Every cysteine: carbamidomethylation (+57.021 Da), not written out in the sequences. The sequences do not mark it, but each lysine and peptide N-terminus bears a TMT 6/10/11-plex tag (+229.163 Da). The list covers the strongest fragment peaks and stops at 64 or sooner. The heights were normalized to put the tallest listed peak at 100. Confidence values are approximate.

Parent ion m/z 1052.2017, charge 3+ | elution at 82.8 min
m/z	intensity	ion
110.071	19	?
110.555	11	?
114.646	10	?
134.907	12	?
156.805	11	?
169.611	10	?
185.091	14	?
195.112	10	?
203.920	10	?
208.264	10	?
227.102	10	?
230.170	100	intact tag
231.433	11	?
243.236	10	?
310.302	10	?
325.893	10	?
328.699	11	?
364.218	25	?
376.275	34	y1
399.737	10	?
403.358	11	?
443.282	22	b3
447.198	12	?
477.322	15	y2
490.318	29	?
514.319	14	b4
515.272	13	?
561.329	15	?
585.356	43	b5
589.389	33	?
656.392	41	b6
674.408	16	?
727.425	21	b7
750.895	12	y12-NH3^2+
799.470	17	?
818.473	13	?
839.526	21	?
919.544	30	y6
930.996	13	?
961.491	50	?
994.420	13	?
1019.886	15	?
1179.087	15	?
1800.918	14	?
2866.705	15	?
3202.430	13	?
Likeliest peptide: AAAAAAAAT[+79.9663]M[+15.9949]ALAAPSSPTPESPTMLTK selected as M+1 30%; alternatively AAAAAAAATM[+15.9949]ALAAPSSPTPES[+79.9663]PTMLTK selected as M+1 25%; alternatively AAAAAAAATM[+15.9949]ALAAPSS[+79.9663]PTPESPTMLTK selected as M+1 20%; alternatively AAAAAAAATM[+15.9949]ALAAPSSPT[+79.9663]PESPTMLTK selected as M+1 10%
Source protein: Inner centromere protein (INCENP, Q9NQS7) | Residues: 127-154

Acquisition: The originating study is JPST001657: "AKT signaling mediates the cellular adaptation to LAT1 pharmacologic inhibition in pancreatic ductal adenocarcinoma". The origin of the sample is Homo sapiens. Protein cleavage by trypsin. Mass spectrometer used: Q Exactive.